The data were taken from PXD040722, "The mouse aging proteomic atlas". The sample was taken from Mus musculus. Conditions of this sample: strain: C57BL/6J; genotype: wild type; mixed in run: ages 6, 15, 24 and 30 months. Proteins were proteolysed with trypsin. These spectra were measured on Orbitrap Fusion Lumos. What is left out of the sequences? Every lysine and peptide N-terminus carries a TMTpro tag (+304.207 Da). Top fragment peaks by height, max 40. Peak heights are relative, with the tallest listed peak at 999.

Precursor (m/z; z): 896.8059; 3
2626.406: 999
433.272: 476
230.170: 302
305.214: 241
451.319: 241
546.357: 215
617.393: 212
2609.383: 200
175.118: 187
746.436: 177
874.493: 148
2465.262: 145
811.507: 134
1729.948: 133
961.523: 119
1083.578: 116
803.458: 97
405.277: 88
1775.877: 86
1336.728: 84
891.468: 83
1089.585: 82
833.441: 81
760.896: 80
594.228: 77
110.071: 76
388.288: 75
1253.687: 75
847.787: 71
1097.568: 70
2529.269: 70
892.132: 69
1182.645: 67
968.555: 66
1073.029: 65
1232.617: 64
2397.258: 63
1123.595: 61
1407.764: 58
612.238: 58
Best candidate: QLAEGASQQAM[+15.9949]NAQEGFKR (99%)
Molecular formula: C101[13C]14H188N30[15N]4O37S
Precursor error: +0.5 ppm
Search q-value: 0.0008
Protein match: Laminin subunit beta-3 (Lamb3, Q61087)
Ions assigned:
2626.406: 999 = unknown
433.272: 476 = b(1)
230.170: 302 = unknown
305.214: 241 = cleaved tag
451.319: 241 = unknown
546.357: 215 = b(2)
617.393: 212 = b(3)
2609.383: 200 = unknown
175.118: 187 = y(1)
746.436: 177 = b(4)
874.493: 148 = b(6)
2465.262: 145 = unknown
811.507: 134 = y(4)
1729.948: 133 = unknown
961.523: 119 = b(7)
1083.578: 116 = unknown
803.458: 97 = b(5)
405.277: 88 = a(1)
1775.877: 86 = unknown
1336.728: 84 = y(9)-CH4SO
891.468: 83 = unknown
1089.585: 82 = b(8)
833.441: 81 = unknown
760.896: 80 = unknown
594.228: 77 = unknown
110.071: 76 = unknown
388.288: 75 = unknown
1253.687: 75 = y(8)
847.787: 71 = unknown
1097.568: 70 = unknown
2529.269: 70 = unknown
892.132: 69 = unknown
1182.645: 67 = unknown
968.555: 66 = unknown
1073.029: 65 = unknown
1232.617: 64 = unknown
2397.258: 63 = unknown
1123.595: 61 = unknown
1407.764: 58 = y(10)-CH4SO
612.238: 58 = unknown